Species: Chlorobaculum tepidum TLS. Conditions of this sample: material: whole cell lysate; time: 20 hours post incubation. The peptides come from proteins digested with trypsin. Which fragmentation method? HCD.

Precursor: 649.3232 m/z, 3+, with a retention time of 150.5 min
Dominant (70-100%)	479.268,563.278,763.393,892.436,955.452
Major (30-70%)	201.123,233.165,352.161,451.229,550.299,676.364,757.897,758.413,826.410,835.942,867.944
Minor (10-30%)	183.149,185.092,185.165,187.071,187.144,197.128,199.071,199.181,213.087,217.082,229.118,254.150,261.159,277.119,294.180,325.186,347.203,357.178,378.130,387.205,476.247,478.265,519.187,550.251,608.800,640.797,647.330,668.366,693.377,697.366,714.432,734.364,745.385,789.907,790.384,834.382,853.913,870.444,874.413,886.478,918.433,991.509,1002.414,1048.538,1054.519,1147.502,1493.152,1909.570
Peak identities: [(347.203, "y3"), (476.247, "y4"), (563.278, "y5"), (676.364, "y6"), (763.393, "y7"), (892.436, "y8"), (991.509, "y9"), (352.161, "b3"), (451.229, "b4"), (550.299, "b5"), (697.366, "b6"), (826.410, "b7"), (955.452, "b8"), (1054.519, "b9"), (745.385, "y7-H2O"), (199.071, "internal ES-H2O"), (201.123, "internal SL"), (217.082, "internal ES"), (229.118, "internal EV"), (277.119, "internal FE")]
Sequence: VDHVVFEEVESLSETAR, 99%
PTMs: none
Calculated monoisotopic mass: 1944.9429 Da
Cleavages seen: 12 of 16
Neutral mass: 1944.948 Da